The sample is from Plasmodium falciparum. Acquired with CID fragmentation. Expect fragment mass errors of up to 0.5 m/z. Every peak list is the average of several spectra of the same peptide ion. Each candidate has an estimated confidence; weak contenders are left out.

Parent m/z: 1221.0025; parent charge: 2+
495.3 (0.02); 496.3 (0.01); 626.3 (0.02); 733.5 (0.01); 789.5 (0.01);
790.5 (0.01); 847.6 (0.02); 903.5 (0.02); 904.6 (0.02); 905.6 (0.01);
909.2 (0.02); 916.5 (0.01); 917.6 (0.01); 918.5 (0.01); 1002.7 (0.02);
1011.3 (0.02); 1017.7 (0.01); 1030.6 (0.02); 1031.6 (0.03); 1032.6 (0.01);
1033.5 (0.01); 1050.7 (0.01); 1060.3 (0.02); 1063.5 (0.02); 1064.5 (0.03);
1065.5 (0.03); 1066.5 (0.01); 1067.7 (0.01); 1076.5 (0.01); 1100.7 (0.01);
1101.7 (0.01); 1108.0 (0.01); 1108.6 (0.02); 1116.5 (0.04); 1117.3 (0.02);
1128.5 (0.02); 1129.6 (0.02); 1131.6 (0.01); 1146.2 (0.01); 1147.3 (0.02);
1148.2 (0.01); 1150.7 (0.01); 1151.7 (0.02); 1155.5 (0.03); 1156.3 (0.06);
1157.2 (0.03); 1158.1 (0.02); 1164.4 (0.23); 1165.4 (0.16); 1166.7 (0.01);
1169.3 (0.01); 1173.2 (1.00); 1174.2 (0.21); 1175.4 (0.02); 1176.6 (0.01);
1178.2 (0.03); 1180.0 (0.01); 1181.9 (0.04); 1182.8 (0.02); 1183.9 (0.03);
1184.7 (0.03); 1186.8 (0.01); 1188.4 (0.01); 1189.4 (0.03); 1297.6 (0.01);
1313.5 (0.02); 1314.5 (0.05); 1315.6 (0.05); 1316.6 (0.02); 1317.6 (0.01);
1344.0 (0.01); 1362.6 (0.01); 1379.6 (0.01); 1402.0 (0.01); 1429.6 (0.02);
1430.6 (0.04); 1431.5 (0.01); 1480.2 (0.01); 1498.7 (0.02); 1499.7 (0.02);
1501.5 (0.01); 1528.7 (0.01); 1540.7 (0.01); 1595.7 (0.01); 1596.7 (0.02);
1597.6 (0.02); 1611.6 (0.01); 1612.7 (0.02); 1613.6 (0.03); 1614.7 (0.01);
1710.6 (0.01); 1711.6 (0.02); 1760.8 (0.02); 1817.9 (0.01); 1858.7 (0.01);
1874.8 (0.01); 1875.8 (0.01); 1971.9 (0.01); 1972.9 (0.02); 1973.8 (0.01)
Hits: {"IPIFNFNS(ph)DSYC(cam)NYMNSFK": "60%", "IPIFNFNSDS(ph)YC(cam)NYMNSFK": "30%"}
Assigned peaks under the best match:
y4	495.3
y8	1063.5
y18-H2O++	1155.5
y18++	1164.4
y10	1313.5